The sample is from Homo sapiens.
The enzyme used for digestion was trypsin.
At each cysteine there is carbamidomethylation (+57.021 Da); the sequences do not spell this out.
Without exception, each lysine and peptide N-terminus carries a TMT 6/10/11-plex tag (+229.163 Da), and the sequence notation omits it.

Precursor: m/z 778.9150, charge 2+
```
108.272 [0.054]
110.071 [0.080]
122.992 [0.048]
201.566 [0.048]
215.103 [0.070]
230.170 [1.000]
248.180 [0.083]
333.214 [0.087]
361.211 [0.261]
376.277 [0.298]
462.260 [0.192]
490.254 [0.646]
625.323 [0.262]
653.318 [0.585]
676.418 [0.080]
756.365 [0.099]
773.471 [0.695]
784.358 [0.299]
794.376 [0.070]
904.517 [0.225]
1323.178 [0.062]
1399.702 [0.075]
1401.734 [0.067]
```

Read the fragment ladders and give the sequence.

The precursor ion (m/z 778.9150, charge 2+) has a neutral mass of 1555.815 Da.

y ions in order from the C-terminus, measured from water plus a proton (19.018):
y1 376.277: +357.259 = K(+229.16)
y(n) 676.418: +300.141 = a gap that may be H + Y, or N + W (this step gives no order)
y(n) 773.471: +97.053 = P
y(n) 904.517: +131.046 = M
The last y ion falls 652.31 short of MH+, which corresponds to unidentified residues

For the b series, read from the N-terminus and start from a proton (1.007):
b1 361.211: +360.204 = M with the terminal +229.16
b2 490.254: +129.043 = E
b3 653.318: +163.064 = Y
b4 784.358: +131.040 = M

Together the steps give MEYMP(300.141 Da)K, with each open stretch written as its mass.

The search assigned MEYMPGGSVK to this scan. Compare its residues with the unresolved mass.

300.141: GGSV, 300.143 by calculation
Whole peptide: calculated 1555.814 Da, measured 1555.815.

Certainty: very high, 99%
Interpreted peaks: 230.170 [whole tag], 333.214 [a1], 361.211 [b1], 376.277 [y1], 462.260 [a2], 490.254 [b2], 625.323 [a3], 653.318 [b3], 676.418 [y5], 756.365 [a4], 773.471 [y6], 784.358 [b4], 904.517 [y7]